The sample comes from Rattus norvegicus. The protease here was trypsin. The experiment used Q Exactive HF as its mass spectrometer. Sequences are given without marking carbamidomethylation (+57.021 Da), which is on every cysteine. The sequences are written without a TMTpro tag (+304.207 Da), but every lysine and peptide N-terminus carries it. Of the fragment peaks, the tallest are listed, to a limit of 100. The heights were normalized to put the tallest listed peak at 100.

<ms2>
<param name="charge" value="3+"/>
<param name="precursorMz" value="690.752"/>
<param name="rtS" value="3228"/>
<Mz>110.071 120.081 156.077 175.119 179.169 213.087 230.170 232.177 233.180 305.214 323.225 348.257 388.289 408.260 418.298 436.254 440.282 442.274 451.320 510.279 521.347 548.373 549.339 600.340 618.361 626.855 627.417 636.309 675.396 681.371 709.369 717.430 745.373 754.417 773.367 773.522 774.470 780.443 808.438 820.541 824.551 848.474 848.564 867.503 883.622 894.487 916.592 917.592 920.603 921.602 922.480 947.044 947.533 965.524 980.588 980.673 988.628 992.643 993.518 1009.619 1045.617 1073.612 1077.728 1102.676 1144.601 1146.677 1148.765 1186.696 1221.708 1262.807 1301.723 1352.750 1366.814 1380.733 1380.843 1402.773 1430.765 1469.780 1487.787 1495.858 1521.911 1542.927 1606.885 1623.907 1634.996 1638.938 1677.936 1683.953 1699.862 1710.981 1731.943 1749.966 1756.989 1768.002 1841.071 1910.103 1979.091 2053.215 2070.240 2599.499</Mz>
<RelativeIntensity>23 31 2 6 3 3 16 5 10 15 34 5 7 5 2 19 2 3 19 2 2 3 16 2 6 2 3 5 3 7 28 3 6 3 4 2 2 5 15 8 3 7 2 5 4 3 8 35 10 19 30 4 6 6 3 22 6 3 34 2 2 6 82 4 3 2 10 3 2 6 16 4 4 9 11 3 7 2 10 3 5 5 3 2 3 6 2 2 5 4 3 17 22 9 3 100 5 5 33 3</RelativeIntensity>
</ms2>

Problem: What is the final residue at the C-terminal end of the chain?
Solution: Lysine (K).

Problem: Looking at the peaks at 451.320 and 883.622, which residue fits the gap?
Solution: With a residue mass of 432.302, lysine (K) with a TMTpro tag matches the gap of 432.302.

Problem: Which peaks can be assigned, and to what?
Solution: 451.320 (y1), 883.622 (y2), 980.673 (y3), 1077.728 (y4), 1148.765 (y5), 1262.807 (y6), 1521.911 (y8), 1634.996 (y9), 436.254 (b1), 549.339 (b2), 709.369 (b3), 808.438 (b4), 922.480 (b5), 993.518 (b6), 408.260 (a1), 521.347 (a2), 681.371 (a3), 780.443 (a4), 894.487 (a5), 965.524 (a6), 2070.240 (p), 627.417 (internal PPK), 305.214 (intact tag)

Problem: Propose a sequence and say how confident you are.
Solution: MLCVNAPPKK
P(correct): 0.99
Close rivals: n/a

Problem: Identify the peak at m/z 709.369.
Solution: For m/z 709.369, the assignment is b3: the first 3 residues (MLC), charge 1+.

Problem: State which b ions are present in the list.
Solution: b1, b2, b3, b4, b5 and b6.

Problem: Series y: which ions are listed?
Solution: y1, y2, y3, y4, y5, y6, y8 and y9.